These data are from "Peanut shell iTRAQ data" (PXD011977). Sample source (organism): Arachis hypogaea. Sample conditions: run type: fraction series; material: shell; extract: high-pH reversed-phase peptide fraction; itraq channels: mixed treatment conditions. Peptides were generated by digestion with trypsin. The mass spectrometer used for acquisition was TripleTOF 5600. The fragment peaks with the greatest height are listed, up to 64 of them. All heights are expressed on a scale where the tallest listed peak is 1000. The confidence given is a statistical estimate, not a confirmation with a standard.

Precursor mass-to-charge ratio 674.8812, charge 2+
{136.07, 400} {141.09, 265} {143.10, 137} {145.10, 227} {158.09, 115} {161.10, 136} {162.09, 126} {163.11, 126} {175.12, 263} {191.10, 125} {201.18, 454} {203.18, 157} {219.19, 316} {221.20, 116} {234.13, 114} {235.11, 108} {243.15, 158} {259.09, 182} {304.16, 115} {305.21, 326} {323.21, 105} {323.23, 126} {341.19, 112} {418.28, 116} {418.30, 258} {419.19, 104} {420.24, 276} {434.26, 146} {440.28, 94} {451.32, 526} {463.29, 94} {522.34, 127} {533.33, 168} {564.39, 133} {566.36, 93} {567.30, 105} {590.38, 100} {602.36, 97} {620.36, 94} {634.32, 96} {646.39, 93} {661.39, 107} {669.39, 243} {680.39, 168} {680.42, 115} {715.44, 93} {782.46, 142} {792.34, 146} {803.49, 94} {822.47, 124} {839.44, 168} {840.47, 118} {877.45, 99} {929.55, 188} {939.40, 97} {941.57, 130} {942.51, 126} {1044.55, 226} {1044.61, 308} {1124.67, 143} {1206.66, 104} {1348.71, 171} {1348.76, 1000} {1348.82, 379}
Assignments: y(1) 175.12 | y(5) 669.39 | y(6) 782.46 | y(7) 929.55 | b(1) 420.24 | b(2) 567.30 | b(3) 680.39 | y(1)-NH3 158.09 | parent 1348.76
Peptide matches:
1) (+304.21)-DFLPFLHR: 90%
Modifications: an iTRAQ 8-plex tag on the N-terminus | Molecular formula: C58[13C]7H97N16[15N]O14 | Calculated mass: 1347.7606 Da | Error: -9.5 ppm | Explained intensity: 22% | Neutral mass: 1347.748 Da